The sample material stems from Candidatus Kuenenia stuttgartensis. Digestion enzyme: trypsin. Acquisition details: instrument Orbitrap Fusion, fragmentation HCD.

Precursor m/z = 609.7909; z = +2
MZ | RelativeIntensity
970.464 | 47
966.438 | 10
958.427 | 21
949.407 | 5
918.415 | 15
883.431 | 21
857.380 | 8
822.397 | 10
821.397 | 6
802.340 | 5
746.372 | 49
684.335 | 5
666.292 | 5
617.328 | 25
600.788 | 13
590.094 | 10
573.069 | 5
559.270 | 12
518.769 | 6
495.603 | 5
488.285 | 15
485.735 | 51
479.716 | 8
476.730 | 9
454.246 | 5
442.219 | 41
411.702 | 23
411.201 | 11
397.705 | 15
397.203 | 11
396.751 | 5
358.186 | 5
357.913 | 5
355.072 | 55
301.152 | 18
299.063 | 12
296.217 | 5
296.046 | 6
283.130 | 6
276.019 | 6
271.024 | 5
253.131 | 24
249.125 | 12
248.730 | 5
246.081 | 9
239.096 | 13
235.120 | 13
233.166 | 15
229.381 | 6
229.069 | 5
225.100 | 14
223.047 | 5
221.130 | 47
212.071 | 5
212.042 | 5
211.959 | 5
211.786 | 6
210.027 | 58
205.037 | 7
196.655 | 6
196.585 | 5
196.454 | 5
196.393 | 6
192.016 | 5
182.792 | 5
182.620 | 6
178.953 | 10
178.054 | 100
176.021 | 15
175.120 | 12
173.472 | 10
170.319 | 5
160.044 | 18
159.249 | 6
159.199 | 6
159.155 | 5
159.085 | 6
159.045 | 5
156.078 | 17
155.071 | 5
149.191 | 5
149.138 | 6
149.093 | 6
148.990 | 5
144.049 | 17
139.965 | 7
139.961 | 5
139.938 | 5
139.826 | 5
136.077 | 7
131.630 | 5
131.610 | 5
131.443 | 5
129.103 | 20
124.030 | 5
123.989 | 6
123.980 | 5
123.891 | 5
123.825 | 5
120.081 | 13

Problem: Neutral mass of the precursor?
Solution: Evaluating 2 × (m/z − 1.00728) gives 1217.567 Da.

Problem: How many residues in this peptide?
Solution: Peptide length = 10 residues.

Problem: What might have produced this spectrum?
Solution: TFSHEEAIER, probability 0.99

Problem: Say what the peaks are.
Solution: 175.120 (y1) | 488.285 (y4) | 617.328 (y5) | 746.372 (y6) | 883.431 (y7) | 442.219 (y7 2+) | 970.464 (y8) | 485.735 (y8 2+) | 559.270 (y9 2+) | 249.125 (b2) | 802.340 (b7) | 476.730 (y8-H2O 2+) | 221.130 (a2) | 600.788 (parent-H2O 2+) | 120.081 (Imm-F)

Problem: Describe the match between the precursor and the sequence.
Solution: Compared with the calculated m/z (609.7911), the error amounts to -0.3 ppm.

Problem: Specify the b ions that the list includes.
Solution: b2 and b7.

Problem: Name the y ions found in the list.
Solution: y1, y4, y5, y6, y7, y8 and y9.

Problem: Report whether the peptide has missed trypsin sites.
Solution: No, none.